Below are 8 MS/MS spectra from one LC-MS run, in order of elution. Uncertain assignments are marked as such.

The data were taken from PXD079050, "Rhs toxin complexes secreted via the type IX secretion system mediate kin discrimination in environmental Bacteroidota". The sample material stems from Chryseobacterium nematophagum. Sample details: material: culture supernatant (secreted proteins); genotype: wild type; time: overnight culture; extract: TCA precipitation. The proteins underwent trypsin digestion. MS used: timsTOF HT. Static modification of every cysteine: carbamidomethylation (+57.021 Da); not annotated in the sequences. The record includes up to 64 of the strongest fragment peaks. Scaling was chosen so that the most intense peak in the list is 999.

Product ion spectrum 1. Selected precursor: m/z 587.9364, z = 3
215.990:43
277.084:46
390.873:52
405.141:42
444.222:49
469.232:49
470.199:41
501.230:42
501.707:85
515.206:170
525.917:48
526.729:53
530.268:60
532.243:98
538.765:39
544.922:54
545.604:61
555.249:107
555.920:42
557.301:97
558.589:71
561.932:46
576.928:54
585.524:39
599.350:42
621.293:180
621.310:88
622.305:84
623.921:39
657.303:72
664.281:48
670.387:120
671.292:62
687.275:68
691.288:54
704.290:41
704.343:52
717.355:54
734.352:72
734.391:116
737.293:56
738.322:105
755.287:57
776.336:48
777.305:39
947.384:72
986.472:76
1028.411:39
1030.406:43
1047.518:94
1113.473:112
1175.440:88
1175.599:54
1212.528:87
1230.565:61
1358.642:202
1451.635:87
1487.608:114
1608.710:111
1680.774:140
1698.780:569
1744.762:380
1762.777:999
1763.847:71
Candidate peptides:
1) M(+15.99)QQKEDDHLAQM(+15.99)QK (prob. 90%)
Modified residues: oxidation on M1 and oxidation on M12; Calculated mass: 1760.7822 Da
Annotation: 621.31: y5; 670.39: y6-CH4SO; 717.36: y6-NH3; 734.39: y6; 776.34: b6; 986.47: y8; 1028.41: b8; 1212.53: b10; 1230.57: y10; 1358.64: y11; 1487.61: b12

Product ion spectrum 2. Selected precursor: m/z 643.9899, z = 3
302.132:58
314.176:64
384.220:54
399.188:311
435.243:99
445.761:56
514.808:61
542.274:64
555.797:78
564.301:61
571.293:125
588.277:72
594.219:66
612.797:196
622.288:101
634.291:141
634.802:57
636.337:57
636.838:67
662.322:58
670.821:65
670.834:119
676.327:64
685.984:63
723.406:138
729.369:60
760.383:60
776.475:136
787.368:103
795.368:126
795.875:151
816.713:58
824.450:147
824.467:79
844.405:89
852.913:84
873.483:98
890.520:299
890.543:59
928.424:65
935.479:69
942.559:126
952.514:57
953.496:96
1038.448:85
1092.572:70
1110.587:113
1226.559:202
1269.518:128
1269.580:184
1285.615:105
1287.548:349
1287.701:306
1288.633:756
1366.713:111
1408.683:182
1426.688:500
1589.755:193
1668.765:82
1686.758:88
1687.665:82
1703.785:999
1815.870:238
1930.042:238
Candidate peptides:
1) IINYSNDGTQTGVKEYK (prob. 90%)
Modified residues: none; Calculated mass: 1928.9480 Da
Annotation: 555.80: y10++; 723.41: y6; 795.37: y14++; 795.88: y14++ iso1; 824.45: y7; 935.48: y8-NH3; 952.51: y8; 1092.57: y10-H2O; 1110.59: y10; 1408.68: y13-H2O; 1426.69: y13; 1589.76: y14; 1686.76: y15-NH3; 1703.79: y15

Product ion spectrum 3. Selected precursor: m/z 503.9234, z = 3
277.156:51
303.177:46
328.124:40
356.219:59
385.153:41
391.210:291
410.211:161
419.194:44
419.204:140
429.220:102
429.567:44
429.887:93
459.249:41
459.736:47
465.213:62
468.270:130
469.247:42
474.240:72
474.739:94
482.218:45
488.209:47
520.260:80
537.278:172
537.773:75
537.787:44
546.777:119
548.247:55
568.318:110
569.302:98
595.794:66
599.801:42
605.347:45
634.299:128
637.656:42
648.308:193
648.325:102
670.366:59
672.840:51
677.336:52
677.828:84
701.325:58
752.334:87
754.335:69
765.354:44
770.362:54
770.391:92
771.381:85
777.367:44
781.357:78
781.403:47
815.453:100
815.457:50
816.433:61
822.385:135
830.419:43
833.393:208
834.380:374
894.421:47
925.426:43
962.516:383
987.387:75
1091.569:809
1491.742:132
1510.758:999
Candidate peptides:
1) (-17.03)-QIGHEFGATTGRPR (prob. 90%)
Modified residues: cyclisation to pyroglutamate on the N-terminus; Calculated mass: 1508.7484 Da
Annotation: 391.21: a4; 410.21: y11+++; 419.20: b4; 429.22: y12+++; 468.27: y4-NH3; 537.28: y10-H2O++; 537.77: y10-NH3++; 548.25: b5; 670.37: y6-NH3; 752.33: b7; 815.45: y8; 962.52: y9; 1091.57: y10

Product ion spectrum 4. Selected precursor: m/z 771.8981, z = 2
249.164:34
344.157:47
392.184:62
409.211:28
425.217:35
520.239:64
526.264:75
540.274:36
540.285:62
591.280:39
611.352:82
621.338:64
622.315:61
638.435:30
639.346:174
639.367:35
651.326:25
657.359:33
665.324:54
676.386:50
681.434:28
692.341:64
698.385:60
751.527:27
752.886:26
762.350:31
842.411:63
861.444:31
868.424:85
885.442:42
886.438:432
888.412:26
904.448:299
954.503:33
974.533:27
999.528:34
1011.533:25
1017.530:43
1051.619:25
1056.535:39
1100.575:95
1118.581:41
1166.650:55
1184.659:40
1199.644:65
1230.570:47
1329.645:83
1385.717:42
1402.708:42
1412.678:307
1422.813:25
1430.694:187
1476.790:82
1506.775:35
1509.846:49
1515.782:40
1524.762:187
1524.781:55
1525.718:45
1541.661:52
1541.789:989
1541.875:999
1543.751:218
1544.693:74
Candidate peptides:
1) SNQLANYLLDTYK (prob. 85%)
Modified residues: none; Calculated mass: 1541.7726 Da
Annotation: 425.22: b4-H2O; 622.32: y5-NH3; 639.35: y5; 886.44: b8-H2O; 904.45: b8; 999.53: b9-H2O; 1011.53: y8-H2O; 1017.53: b9; 1100.58: y9
Likely co-fragmented peptide: KTGAPIIYGPTAQPK, 2+, precursor 771.44. Ions: 681.43: b7; 698.39: y7; 861.44: y8; 974.53: y9

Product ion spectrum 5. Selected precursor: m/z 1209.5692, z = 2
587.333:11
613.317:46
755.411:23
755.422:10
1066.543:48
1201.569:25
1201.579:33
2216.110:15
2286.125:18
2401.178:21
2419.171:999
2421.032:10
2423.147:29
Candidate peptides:
1) WNQGGNVADFGANNAFPAGAGINR (prob. 60%)
Annotation: 587.33: y6; 755.41: y8

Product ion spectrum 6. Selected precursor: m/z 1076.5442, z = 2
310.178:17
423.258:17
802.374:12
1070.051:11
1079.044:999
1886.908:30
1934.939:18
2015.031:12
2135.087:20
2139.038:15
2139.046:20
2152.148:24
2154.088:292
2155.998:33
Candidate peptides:
1) HKPESTLFLGNAFDTEFAK (prob. 60%)
Annotation: 1886.91: y17; 1934.94: b17; 2015.03: y18

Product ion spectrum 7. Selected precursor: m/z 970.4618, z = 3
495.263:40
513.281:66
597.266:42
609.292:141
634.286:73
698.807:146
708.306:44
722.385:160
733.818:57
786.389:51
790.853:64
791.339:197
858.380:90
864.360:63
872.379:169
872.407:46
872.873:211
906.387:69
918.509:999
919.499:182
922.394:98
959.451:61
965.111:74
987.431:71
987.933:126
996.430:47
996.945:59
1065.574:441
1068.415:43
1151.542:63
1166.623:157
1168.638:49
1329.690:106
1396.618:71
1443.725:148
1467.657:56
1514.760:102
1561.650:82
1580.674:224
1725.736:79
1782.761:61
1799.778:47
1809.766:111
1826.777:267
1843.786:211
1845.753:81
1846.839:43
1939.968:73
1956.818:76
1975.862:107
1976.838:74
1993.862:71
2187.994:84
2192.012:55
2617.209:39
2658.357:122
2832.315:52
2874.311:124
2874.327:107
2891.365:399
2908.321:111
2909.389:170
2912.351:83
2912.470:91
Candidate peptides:
1) KNNGVCIM(+15.99)DFAEANYTFPVINSNFK (prob. 90%)
Modified residues: oxidation on M8; Calculated mass: 2908.3524 Da
Annotation: 495.26: y4; 513.28: b5; 609.29: y5; 722.39: y6; 733.82: b13++; 786.39: b7; 790.85: b14++; 872.38: b15++; 872.87: b15++ iso1; 918.51: y8; 987.43: b17-H2O++; 987.93: b17-NH3++; 996.43: b17++; 1065.57: y9; 1166.62: y10; 1329.69: y11; 1443.73: y12; 1514.76: y13; 1580.67: b14; 1725.74: b15-H2O; 1826.78: b16-H2O; 2187.99: b19

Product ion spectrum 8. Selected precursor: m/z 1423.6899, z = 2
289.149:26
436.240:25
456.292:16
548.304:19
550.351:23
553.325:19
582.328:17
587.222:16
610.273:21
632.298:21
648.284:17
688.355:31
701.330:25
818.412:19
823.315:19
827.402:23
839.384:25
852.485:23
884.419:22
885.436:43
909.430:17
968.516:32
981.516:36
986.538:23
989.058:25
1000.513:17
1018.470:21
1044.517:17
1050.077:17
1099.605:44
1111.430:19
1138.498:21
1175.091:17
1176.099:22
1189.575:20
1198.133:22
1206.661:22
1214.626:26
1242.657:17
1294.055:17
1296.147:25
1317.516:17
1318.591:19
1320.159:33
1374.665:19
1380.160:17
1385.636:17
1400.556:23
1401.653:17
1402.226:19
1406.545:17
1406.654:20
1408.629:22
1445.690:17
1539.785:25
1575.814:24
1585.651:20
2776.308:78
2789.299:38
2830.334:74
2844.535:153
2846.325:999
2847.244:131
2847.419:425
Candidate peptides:
1) GNSYPLSVTVGNPDYDAVIGYIDFNR (prob. 90%)
Modified residues: none; Calculated mass: 2845.3559 Da
Annotation: 632.30: b6; 827.40: y6; 884.42: y7; 1000.51: b10-H2O; 1189.58: b12; 1401.65: b14; 1445.69: y12; 2789.30: y25; 2846.33: precursor